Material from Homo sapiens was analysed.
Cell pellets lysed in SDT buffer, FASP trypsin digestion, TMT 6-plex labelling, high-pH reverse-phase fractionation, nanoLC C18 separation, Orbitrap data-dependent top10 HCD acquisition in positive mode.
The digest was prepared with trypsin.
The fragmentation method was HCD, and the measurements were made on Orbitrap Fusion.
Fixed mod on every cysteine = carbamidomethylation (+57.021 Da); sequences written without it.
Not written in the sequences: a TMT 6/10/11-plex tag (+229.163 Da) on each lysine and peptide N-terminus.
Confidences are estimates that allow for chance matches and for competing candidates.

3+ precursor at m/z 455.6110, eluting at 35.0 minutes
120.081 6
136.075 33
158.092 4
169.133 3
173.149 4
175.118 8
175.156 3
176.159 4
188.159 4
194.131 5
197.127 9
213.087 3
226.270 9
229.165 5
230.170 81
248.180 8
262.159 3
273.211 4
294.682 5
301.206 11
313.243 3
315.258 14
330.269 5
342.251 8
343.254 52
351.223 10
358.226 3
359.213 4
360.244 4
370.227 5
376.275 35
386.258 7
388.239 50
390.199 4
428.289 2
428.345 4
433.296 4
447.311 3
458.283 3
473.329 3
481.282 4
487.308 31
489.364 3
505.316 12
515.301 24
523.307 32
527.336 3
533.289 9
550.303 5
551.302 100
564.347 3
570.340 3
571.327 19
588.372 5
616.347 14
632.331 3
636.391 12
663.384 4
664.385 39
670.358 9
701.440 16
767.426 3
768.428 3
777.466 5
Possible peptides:
- GYTIPLDK - 0.65
- GTYIPLDK - 0.15
Observed mass: 1363.811 Da
Identified fragments for the first candidate:
| m/z | ion |
|---|---|
| 136.075 | imm Y |
| 230.170 | whole tag |
| 351.223 | y4++ |
| 376.275 | y1+ |
| 523.307 | a3+ |
| 533.289 | b3-H2O+ |
| 551.302 | b3+ |
| 636.391 | a4+ |
| 664.385 | b4+ |
| 701.440 | y4+ |